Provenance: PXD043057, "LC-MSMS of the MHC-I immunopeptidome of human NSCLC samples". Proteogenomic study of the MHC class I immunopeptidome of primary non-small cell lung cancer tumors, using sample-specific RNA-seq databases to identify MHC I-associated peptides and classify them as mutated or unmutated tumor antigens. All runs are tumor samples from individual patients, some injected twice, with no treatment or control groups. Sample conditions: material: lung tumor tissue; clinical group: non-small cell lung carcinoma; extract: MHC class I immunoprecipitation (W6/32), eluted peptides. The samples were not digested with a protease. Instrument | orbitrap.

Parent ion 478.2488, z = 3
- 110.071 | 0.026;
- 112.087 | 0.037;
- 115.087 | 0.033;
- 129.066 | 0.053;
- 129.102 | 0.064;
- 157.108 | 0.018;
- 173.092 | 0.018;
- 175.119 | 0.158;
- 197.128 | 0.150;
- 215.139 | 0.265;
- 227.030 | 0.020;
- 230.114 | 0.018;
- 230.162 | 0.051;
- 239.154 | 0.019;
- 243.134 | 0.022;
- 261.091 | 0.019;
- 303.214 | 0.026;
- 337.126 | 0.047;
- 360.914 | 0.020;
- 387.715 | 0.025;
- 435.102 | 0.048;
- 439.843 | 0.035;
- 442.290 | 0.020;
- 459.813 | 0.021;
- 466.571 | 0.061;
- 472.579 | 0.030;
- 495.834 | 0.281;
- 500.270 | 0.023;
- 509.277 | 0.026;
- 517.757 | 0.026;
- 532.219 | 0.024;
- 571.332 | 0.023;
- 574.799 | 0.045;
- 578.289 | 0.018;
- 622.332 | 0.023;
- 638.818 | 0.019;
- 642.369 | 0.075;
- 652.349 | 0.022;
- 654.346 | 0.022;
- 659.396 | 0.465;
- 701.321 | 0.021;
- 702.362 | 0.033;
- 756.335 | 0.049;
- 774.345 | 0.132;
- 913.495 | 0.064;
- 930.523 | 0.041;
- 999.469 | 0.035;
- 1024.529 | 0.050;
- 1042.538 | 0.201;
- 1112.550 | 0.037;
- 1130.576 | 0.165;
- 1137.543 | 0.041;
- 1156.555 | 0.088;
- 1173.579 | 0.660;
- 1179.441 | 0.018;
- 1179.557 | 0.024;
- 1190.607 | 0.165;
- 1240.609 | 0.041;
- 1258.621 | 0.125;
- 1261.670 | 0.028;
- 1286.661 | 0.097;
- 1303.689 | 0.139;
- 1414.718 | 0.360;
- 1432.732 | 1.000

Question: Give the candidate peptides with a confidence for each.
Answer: EIMERDAERKR
ID confidence: 99%

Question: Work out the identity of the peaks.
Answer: 112.087 Imm-R-NH3, 157.108 y1-H2O, 175.119 y1, 215.139 a2, 230.162 y3²⁺, 243.134 b2, 261.091 int(ME), 303.214 y2, 387.715 y6²⁺, 442.290 y3-NH3, 472.579 parent-NH3³⁺, 532.219 int(MERD), 571.332 y4-NH3, 642.369 y5-NH3, 652.349 y10²⁺, 659.396 y5, 756.335 b6-H2O, 774.345 b6, 913.495 y7-NH3, 930.523 y7, 1042.538 y8-NH3, 1173.579 y9-NH3, 1190.607 y9, 1240.609 b10-H2O, 1258.621 b10, 1286.661 y10-NH3, 1303.689 y10, 1432.732 parent